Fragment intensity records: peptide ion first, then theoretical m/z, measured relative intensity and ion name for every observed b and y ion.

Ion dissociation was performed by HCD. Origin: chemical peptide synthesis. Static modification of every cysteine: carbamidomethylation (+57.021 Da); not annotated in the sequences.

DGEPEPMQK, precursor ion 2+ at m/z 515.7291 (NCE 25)
[
147.11 <4%> "y1+"
173.06 <18%> "b2+"
275.17 <2%> "y2+"
302.10 <32%> "b3+"
365.18 <69%> "y6++"
503.26 <21%> "y4+"
632.31 <2%> "y5+"
729.36 <100%> "y6+"
]

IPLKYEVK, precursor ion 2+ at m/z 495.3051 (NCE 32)
[
147.11 <11%> "y1+"
211.14 <11%> "b2+"
246.18 <15%> "y2+"
324.23 <1%> "b3+"
375.22 <1%> "y3+"
390.24 <3%> "y6++"
438.76 <100%> "y7++"
538.29 <14%> "y4+"
666.38 <22%> "y5+"
744.43 <5%> "b6+"
779.47 <25%> "y6+"
843.50 <2%> "b7+"
876.52 <33%> "y7+"
]

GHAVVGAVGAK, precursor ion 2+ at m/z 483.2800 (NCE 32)
[
147.11 <13%> "y1+"
195.09 <100%> "b2+"
218.15 <7%> "y2+"
266.12 <49%> "b3+"
275.17 <23%> "y3+"
365.19 <14%> "b4+"
374.24 <12%> "y4+"
445.28 <3%> "y5+"
454.77 <11%> "y10++"
464.26 <5%> "b5+"
502.30 <20%> "y6+"
521.28 <2%> "b6+"
592.32 <8%> "b7+"
601.37 <24%> "y7+"
691.39 <2%> "b8+"
700.44 <25%> "y8+"
748.41 <3%> "b9+"
771.47 <46%> "y9+"
]

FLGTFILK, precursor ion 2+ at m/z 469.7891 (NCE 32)
[
147.11 <8%> "y1+"
260.20 <24%> "y2+"
261.16 <14%> "b2+"
373.28 <10%> "y3+"
419.23 <30%> "b4+"
520.35 <6%> "y4+"
621.40 <3%> "y5+"
678.42 <100%> "y6+"
791.50 <26%> "y7+"
]

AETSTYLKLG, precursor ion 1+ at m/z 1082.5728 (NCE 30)
[
201.09 <18%> "b2+"
302.13 <24%> "b3+"
317.22 <48%> "y3+"
430.30 <26%> "y4+"
653.28 <44%> "b6+"
766.36 <42%> "b7+"
1007.54 <100%> "b9+"
]

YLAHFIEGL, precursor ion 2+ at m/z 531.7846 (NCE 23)
[
132.10 <38%> "y1+"
189.12 <91%> "y2+"
243.13 <2%> "b4++"
277.15 <11%> "b2+"
318.17 <15%> "y3+"
373.21 <2%> "b6++"
431.25 <2%> "y4+"
437.73 <8%> "b7++"
466.24 <12%> "b8++"
485.25 <7%> "b4+"
578.32 <2%> "y5+"
632.32 <20%> "b5+"
715.38 <2%> "y6+"
745.40 <53%> "b6+"
786.41 <28%> "y7+"
874.45 <100%> "b7+"
899.50 <6%> "y8+"
931.47 <52%> "b8+"
]

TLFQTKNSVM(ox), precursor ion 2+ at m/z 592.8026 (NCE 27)
[
166.05 <88%> "y1+"
215.14 <78%> "b2+"
265.12 <8%> "y2+"
352.15 <2%> "y3+"
362.21 <13%> "b3+"
412.20 <4%> "y7++"
460.75 <4%> "b8++"
466.20 <5%> "y4+"
485.74 <30%> "y8++"
490.27 <5%> "b4+"
542.28 <3%> "y9++"
591.31 <6%> "b5+"
594.29 <22%> "y5+"
695.34 <77%> "y6+"
719.41 <2%> "b6+"
823.40 <49%> "y7+"
833.45 <5%> "b7+"
920.48 <13%> "b8+"
970.47 <100%> "y8+"
1019.55 <20%> "b9+"
1083.55 <2%> "y9+"
]

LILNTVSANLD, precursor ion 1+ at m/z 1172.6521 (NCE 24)
[
519.24 <8%> "y5+"
555.35 <13%> "b5+"
618.31 <8%> "y6+"
654.42 <40%> "b6+"
719.36 <8%> "y7+"
741.45 <14%> "b7+"
812.49 <29%> "b8+"
833.40 <10%> "y8+"
926.53 <42%> "b9+"
1039.61 <100%> "b10+"
]

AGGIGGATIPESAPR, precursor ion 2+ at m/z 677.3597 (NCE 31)
[
129.07 <1%> "b2+"
186.09 <10%> "b3+"
272.17 <7%> "y2+"
299.17 <7%> "b4+"
343.21 <2%> "y3+"
356.19 <4%> "b5+"
385.21 <6%> "y7++"
413.21 <3%> "b6+"
430.24 <8%> "y4+"
484.25 <3%> "b7+"
559.28 <2%> "y5+"
585.30 <3%> "b8+"
656.34 <100%> "y6+"
698.38 <2%> "b9+"
769.42 <18%> "y7+"
870.47 <39%> "y8+"
941.51 <15%> "y9+"
998.53 <29%> "y10+"
1055.55 <88%> "y11+"
]

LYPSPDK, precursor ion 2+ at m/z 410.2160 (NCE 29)
[
147.11 <23%> "y1+"
262.14 <5%> "y2+"
272.14 <29%> "y5++"
277.15 <15%> "b2+"
353.67 <3%> "y6++"
359.19 <97%> "y3+"
374.21 <3%> "b3+"
446.22 <29%> "y4+"
543.28 <100%> "y5+"
706.34 <10%> "y6+"
]

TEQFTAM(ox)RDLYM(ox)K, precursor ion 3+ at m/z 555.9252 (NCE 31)
[
147.11 <25%> "y1+"
231.10 <91%> "b2+"
294.15 <28%> "y2+"
359.16 <20%> "b3+"
421.22 <3%> "y6++"
457.21 <12%> "y3+"
494.73 <9%> "y7++"
506.22 <2%> "b4+"
530.25 <30%> "y8++"
570.30 <13%> "y4+"
580.78 <54%> "y9++"
605.28 <2%> "b10++"
654.31 <99%> "y10++"
685.32 <2%> "y5+"
718.34 <100%> "y11++"
782.86 <16%> "y12++"
841.42 <2%> "y6+"
988.46 <2%> "y7+"
1059.50 <3%> "y8+"
1160.54 <5%> "y9+"
]

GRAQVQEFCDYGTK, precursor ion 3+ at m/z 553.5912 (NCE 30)
[
147.11 <12%> "y1+"
207.12 <11%> "b4++"
214.13 <2%> "b2+"
248.16 <8%> "y2+"
256.65 <16%> "b5++"
285.17 <5%> "b3+"
305.18 <26%> "y3+"
320.68 <11%> "b6++"
372.16 <10%> "y6++"
385.20 <9%> "b7++"
413.23 <95%> "b4+"
445.69 <17%> "y7++"
468.25 <45%> "y4+"
512.29 <79%> "b5+"
583.27 <37%> "y5+"
640.35 <36%> "b6+"
743.30 <100%> "y6+"
769.40 <57%> "b7+"
890.37 <77%> "y7+"
916.46 <5%> "b8+"
1019.41 <66%> "y8+"
1147.47 <6%> "y9+"
]

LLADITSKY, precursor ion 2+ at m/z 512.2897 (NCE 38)
[
182.08 <11%> "y1+"
227.18 <100%> "b2+"
298.21 <7%> "b3+"
310.18 <87%> "y2+"
397.21 <64%> "y3+"
413.24 <16%> "b4+"
498.26 <62%> "y4+"
611.34 <34%> "y5+"
726.37 <24%> "y6+"
797.40 <73%> "y7+"
910.49 <20%> "y8+"
]